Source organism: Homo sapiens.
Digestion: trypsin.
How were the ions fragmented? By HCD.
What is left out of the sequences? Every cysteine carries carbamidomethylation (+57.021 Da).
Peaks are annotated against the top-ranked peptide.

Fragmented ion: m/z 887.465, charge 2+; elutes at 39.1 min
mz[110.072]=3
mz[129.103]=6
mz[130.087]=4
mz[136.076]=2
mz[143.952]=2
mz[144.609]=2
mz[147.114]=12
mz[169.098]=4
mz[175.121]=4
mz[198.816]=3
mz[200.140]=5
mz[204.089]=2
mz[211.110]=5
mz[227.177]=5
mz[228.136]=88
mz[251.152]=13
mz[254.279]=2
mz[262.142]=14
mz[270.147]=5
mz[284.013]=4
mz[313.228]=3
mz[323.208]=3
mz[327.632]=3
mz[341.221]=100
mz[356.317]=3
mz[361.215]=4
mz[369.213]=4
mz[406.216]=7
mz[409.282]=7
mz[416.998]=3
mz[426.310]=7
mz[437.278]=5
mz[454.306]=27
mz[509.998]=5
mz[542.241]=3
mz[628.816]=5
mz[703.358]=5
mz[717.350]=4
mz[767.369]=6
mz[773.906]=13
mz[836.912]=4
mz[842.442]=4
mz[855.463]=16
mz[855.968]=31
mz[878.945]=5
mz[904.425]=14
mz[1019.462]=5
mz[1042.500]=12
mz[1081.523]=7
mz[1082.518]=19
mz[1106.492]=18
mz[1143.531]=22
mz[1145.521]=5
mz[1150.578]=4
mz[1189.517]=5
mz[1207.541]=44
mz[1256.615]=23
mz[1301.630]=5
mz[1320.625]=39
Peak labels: y1 at 147.114, y2 at 262.142, y3 at 361.215, y7 at 767.369, y8 at 904.425, y9 at 1019.462, y10 at 1106.492, y11 at 1207.541, y12 at 1320.625, y13++ at 717.350, y14++ at 773.906, b2 at 228.136, b3 at 341.221, b4 at 454.306, y1-H2O at 129.103, y1-NH3 at 130.087, y11-CH4SO at 1143.531, y11-H2O at 1189.517, b2-NH3 at 211.110, b3-H2O at 323.208, b4-NH3 at 437.278, a2 at 200.140, a3 at 313.228, a4 at 426.310, precursor-CH4SO++ at 855.463, precursor-NH3++ at 878.945, internal LI at 227.177, imm H at 110.072, precursor-CH4SO++ 13C at 855.968
Top candidate: LNLIITSDHGM(ox)TTVDK [0.99]
Modifications: oxidation on M11
Theoretical neutral mass: 1772.8979 Da
Intensity explained: 75%
Backbone bonds with an ion: 11 of 15
Protein: Ectonucleotide pyrophosphatase/phosphodiesterase family member 7 (ENPP7, Q6UWV6)
Taxon: Homo sapiens
Neutral mass: 1772.915 Da